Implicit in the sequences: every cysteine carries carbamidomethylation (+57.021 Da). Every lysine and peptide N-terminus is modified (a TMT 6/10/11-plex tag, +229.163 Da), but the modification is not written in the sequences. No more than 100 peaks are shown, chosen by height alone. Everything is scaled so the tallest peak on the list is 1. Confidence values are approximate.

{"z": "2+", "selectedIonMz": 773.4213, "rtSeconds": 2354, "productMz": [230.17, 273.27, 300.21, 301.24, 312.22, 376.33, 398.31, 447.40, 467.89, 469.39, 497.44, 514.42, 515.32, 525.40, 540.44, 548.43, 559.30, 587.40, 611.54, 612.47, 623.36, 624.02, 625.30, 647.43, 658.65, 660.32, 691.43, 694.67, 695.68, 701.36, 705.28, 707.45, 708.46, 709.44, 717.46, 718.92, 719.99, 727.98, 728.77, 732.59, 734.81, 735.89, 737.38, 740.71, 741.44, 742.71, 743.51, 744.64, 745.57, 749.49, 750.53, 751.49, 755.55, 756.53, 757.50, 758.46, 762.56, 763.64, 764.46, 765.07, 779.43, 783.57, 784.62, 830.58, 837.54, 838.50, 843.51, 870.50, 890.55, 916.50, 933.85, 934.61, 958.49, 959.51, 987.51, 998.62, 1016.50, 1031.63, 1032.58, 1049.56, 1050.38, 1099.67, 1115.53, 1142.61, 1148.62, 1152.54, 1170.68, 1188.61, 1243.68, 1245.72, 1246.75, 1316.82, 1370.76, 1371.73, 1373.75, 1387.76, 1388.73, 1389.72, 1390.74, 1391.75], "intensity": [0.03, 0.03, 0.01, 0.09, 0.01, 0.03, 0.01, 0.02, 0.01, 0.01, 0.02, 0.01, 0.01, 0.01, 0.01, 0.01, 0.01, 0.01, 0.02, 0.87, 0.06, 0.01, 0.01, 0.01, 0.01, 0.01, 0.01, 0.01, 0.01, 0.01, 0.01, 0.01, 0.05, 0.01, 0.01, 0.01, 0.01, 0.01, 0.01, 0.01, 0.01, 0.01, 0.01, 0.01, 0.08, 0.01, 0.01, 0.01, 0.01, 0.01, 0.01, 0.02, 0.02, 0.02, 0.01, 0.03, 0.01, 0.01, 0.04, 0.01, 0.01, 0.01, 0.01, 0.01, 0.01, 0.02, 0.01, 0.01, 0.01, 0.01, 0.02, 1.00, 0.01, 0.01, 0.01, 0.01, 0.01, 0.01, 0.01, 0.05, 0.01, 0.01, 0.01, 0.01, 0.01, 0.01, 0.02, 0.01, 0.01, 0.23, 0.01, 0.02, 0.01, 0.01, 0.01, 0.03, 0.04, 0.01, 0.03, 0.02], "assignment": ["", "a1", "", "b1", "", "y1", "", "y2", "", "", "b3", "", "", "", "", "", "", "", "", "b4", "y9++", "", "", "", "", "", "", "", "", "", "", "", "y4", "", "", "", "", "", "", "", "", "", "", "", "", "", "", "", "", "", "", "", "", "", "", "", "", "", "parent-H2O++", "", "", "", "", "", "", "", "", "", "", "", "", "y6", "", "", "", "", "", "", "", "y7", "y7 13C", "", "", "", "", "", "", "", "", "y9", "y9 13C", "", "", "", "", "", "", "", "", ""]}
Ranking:
1) APVDPECTAK (confidence 99%)
Elemental formula: C61[13C]8H114N14[15N]2O21S
Calculated mass: 1544.8274 Da
Cleavages seen: 6 of 9
Taxon: Homo sapiens
Measured neutral mass: 1544.828 Da
Residues the ladder does not order: P2-V3, P5-E6, C7-T8

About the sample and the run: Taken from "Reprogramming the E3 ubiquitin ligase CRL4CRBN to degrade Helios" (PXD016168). The biological source of the sample is Homo sapiens. The sample: run type: fraction series; strain: Jurkat; material: cells; health: T-cell acute lymphoblastic leukemia cell line; time: 4 hours; tmt channels: vehicle (DMSO) x3, ALV1 1 µM, ALV2 1 µM; fraction: 15. The sample was digested using trypsin. Spectra were recorded on Orbitrap Fusion Lumos using CID fragmentation. Fragments were measured at unit resolution, so match them within 0.5 m/z.